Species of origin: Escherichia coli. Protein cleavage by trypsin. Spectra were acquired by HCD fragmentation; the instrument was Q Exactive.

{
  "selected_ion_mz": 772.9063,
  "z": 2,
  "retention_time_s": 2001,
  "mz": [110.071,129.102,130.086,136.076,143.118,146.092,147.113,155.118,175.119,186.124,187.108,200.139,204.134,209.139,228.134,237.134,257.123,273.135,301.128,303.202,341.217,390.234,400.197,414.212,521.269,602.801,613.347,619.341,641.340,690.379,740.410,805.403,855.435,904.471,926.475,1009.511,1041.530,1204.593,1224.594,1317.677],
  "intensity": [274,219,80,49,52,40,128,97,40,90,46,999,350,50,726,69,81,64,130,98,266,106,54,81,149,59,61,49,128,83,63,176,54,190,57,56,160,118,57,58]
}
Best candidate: [Carbamidomethyl]-GIIYHVDATQSVGK
How sure: more likely than not
Measured neutral mass: 1543.798 Da
Identified fragments: 200.139 [a2] | 228.134 [b2] | 204.134 [y2] | 110.071 [immonium H] | 341.217 [b3] | 129.102 [y1-H2O] | 904.471 [y9] | 805.403 [y8] | 1041.530 [y10] | 521.269 [y10++] | 301.128 [internal YH] | 147.113 [y1] | 641.340 [b5] | 1204.593 [y11] | 390.234 [y4] | 303.202 [y3] | 186.124 [y2-H2O] | 690.379 [y7] | 414.212 [internal IYH] | 130.086 [y1-NH3] | 237.134 [internal HV] | 273.135 [internal YH-CO] | 740.410 [b6] | 613.347 [a5] | 602.801 [y11++] | 1317.677 [y12] | 1224.594 [b11-H2O] | 926.475 [b8] | 1009.511 [b9-H2O] | 855.435 [b7] | 400.197 [internal YHV] | 209.139 [internal HV-CO] | 619.341 [y6] | 136.076 [immonium Y] | 187.108 [y2-NH3]